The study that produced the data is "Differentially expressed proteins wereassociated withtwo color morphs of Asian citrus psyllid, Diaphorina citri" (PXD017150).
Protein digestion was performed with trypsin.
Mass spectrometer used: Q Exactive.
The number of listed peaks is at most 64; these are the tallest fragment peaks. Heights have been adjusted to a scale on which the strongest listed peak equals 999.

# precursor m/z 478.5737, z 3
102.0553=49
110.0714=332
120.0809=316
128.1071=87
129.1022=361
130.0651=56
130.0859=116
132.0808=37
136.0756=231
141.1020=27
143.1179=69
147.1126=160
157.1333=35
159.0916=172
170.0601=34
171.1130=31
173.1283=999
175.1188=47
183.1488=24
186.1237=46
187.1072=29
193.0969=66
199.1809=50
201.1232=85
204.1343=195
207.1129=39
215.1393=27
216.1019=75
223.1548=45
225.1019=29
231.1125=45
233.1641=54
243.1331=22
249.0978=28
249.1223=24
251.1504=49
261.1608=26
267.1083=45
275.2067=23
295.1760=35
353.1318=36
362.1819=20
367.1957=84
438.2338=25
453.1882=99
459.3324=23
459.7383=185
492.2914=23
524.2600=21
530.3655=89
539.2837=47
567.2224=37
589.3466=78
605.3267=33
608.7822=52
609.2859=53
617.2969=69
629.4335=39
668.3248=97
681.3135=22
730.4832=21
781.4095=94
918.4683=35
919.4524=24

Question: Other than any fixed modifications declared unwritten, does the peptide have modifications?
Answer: The answer is no.

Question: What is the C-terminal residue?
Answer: Lysine [K].

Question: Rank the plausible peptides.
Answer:
  SIWEHIETAYGK (almost certain, 99%)

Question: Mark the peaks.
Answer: Imm-E = 102.06; Imm-H = 110.07; y(1)-H2O = 129.10; y(1)-NH3 = 130.09; Imm-Y = 136.08; y(1) = 147.11; Imm-W = 159.09; a(2) = 173.13; y(2)-H2O = 186.12; y(2)-NH3 = 187.11; b(2) = 201.12; y(2) = 204.13; internal IE-CO = 215.14; internal HI-CO = 223.15; internal IE = 243.13; internal EH-H2O = 249.10; internal HI = 251.15; internal EH = 267.11; y(3) = 367.20; y(4) = 438.23; internal WEH = 453.19; y(8)²⁺ = 459.74; y(9)²⁺ = 524.26; y(5) = 539.28; y(10)-NH3²⁺ = 608.78; y(10)-NH3²⁺+i = 609.29; y(10)²⁺ = 617.30; y(6) = 668.32; y(7) = 781.41; y(8) = 918.47